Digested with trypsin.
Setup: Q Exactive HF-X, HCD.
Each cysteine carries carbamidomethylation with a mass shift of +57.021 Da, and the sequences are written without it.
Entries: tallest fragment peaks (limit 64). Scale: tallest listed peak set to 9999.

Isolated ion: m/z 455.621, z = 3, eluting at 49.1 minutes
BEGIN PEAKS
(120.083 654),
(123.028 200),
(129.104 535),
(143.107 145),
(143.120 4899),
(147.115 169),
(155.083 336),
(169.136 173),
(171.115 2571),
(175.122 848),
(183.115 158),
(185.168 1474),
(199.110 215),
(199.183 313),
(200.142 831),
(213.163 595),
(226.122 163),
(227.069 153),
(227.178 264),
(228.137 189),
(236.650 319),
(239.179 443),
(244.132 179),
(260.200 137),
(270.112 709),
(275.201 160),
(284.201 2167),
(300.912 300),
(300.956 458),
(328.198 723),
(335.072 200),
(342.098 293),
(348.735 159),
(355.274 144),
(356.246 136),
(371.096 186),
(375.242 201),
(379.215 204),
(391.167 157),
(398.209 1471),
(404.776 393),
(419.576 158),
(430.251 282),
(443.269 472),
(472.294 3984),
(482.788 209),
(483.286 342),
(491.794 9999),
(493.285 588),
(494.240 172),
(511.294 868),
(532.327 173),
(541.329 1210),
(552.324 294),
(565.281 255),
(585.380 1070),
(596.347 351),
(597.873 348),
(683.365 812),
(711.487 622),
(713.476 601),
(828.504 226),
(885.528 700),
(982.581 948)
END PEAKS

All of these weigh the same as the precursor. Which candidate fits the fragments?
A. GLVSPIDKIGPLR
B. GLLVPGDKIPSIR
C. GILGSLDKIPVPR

Final answer: B, GLLVPGDKIPSIR. Matched b and y ions per candidate: 3 for A, 15 for B and 5 for C.

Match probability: 99%
Ion assignments: 143.120: a2, 155.083: int. PG, 171.115: b2, 175.122: y1, 185.168: int. LV-28, 199.183: int. LL-28, 213.163: int. LV, 227.178: int. LL, 228.137: y4-17^2+, 236.650: y4^2+, 244.132: int. DK, 270.112: int. PGD, 284.201: b3, 375.242: y3, 398.209: int. PGDK, 443.269: y8^2+, 472.294: y4, 482.788: y9-18^2+, 483.286: y9-17^2+, 491.794: y9^2+, 511.294: int. PGDKI, 532.327: y10-18^2+, 541.329: y10^2+, 585.380: y5, 597.873: y11^2+, 713.476: y6, 828.504: y7, 885.528: y8, 982.581: y9